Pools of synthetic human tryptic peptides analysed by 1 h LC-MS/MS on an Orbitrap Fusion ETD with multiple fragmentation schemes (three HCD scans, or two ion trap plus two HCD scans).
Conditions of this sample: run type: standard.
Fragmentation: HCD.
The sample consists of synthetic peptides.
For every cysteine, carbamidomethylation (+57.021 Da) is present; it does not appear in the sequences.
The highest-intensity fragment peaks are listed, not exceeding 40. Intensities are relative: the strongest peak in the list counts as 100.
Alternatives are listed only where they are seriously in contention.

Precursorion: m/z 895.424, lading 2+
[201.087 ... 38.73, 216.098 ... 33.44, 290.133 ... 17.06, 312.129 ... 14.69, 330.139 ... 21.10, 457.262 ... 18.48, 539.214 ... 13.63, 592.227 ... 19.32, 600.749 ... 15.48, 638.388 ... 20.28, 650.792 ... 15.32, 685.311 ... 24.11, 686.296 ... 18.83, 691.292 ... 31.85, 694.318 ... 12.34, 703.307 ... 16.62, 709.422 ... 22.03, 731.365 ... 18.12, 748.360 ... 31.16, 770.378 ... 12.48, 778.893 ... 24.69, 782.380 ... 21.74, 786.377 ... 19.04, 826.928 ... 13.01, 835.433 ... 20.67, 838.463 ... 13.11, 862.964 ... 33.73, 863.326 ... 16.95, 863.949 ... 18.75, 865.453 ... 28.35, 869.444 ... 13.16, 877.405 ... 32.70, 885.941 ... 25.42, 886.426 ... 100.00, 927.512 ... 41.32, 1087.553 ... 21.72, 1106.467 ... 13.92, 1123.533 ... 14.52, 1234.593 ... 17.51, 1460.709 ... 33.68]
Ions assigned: y3 +AEA = 290.13, y9 = 927.51, y10 +C = 1087.55, y13 +PEF = 1460.71, b2 +QS = 216.10, b3 +N = 330.14, b6 +PEF = 703.31, b7 +C = 863.33, b12^2 = 694.32, b14^2 +LA = 786.38, y2-H2O = 201.09, b3-H2O = 312.13, b5-NH3 = 539.21, b10-NH3^2 = 600.75, b12-H2O^2 = 685.31, prec-H2O^2 = 886.43, internal-PEKVAL = 638.39
Sequences that fit:
#1 QSNPEFCPEKVALAEA 0.99
Modifications: only the fixed ones
Elemental formula: C77H120N20O27S
Monoisotopic mass: 1788.8352 Da
Bonds covered: 7 of 15
Neutral mass: 1788.833 Da
Stretches of unproven order: Q1-S2, P4-F6, P8-A12, E15-A16